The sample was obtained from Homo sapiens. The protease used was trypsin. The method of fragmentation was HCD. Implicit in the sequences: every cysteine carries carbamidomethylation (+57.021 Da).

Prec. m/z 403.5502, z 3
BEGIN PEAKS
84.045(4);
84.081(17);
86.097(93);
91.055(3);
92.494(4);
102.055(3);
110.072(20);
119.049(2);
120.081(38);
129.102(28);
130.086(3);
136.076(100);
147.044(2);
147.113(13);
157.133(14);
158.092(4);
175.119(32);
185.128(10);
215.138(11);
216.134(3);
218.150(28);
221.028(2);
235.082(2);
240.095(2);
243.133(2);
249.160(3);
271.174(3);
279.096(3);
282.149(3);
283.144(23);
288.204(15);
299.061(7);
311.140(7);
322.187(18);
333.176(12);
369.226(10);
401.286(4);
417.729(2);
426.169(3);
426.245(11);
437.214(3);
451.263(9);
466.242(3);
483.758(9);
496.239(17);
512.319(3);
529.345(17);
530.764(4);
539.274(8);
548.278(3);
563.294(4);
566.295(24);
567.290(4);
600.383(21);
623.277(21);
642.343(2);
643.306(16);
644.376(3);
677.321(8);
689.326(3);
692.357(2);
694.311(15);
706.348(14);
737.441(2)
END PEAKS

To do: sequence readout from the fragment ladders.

The precursor's neutral mass is 1207.629 Da, given m/z 403.5502 and charge 3+.

Start at 19.018 (water plus a proton) and follow the y series from the C-terminus:
y1 175.119: +156.101 = R
y2 288.204: +113.085 = L/I
y3 401.286: +113.082 = L/I
y4 529.345: +128.059 = Q
y5 600.383: +71.038 = A
y6 737.441: +137.058 = H
From the last y ion to the intact peptide (MH+): 471.20 = an unassigned stretch

These singly charged ions give only part of the sequence: (471.20 Da)HAQLLR. I and L are not distinguished.

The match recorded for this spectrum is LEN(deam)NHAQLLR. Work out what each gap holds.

471.20 = LEN(deam)N (calculated 471.197)
Total: 1207.631 Da calculated, 1207.629 Da from the precursor.

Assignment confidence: highly likely, 95%
Could also be: LENN(deam)HAQLLR: less likely, 5%
Assignments (top candidate): 84.045 immonium E-18; 86.097 immonium L/I; 102.055 immonium E; 110.072 immonium H; 158.092 y1-17; 175.119 y1; 215.138 a2; 243.133 b2; 271.174 y2-17; 288.204 y2; 369.226 y6^2; 401.286 y3; 417.729 y7-17^2; 426.245 y7^2; 483.758 y8^2; 512.319 y4-17; 529.345 y4; 539.274 y9-18^2; 548.278 y9^2; 600.383 y5; 737.441 y6